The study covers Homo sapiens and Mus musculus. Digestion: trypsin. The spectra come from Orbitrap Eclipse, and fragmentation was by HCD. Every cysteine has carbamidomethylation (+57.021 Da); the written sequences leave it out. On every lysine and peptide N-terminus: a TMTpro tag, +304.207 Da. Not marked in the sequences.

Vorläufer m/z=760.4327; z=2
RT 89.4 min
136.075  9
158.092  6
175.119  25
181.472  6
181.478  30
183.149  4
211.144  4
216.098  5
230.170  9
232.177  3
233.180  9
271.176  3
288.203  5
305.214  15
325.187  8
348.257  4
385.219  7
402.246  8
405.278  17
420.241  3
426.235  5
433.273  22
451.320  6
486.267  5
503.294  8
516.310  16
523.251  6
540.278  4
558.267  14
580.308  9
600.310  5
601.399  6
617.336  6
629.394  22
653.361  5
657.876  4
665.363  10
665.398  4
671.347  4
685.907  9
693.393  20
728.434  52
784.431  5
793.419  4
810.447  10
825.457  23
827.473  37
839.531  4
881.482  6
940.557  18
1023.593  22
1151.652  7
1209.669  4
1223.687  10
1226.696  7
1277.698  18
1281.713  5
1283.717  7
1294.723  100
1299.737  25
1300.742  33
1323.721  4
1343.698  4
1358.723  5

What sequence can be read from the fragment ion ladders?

Since the precursor at m/z 760.4327 has charge 2+, its neutral mass is 1518.851 Da.

y series, read from the C-terminus, beginning at water plus a proton (19.018):
y1 175.119: +156.101 = R
y2 288.203: +113.084 = L/I
y3 402.246: +114.043 = N
y4 503.294: +101.048 = T
y5 617.336: +114.042 = N
y7 827.473: +210.137 = a gap that fits L/I + P (order open)
y8 940.557: +113.084 = L/I
Last y ion to whole peptide (MH+): 579.30 = a gap that fits M(+15.99) + Q, after taking off the terminal +304.21 (order open)

Reading from the N-terminal end, the b series starts at a proton (1.007):
b1 433.273: +432.266 = Q with the terminal +304.21
b2 580.308: +147.035 = M(+15.99)
b3 693.393: +113.085 = L/I

Sequence with mass gaps: QM(ox)L[210.137 Da]NTNLR. L stands for leucine or isoleucine, which have the same mass.

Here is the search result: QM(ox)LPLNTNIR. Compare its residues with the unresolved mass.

210.137 = PL (calculated 210.137)
The whole peptide comes to 1518.851 Da, against 1518.851 measured.

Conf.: very strong, 99%
Peak labels: [(158.092, "y1-NH3"), (175.119, "y1"), (271.176, "y2-NH3"), (288.203, "y2"), (305.214, "whole tag"), (325.187, "int PLN"), (385.219, "y3-NH3"), (402.246, "y3"), (405.278, "a1"), (426.235, "int PLNT"), (433.273, "b1"), (486.267, "y4-NH3"), (503.294, "y4"), (516.310, "b2-CH4SO"), (540.278, "int PLNTN"), (580.308, "b2"), (600.310, "y5-NH3"), (617.336, "y5"), (629.394, "b3-CH4SO"), (653.361, "int PLNTNI"), (665.398, "a3"), (693.393, "b3"), (728.434, "p-CH4SO 2+"), (810.447, "y7-NH3"), (827.473, "y7"), (839.531, "b5-CH4SO"), (940.557, "y8"), (1023.593, "y9-CH4SO")]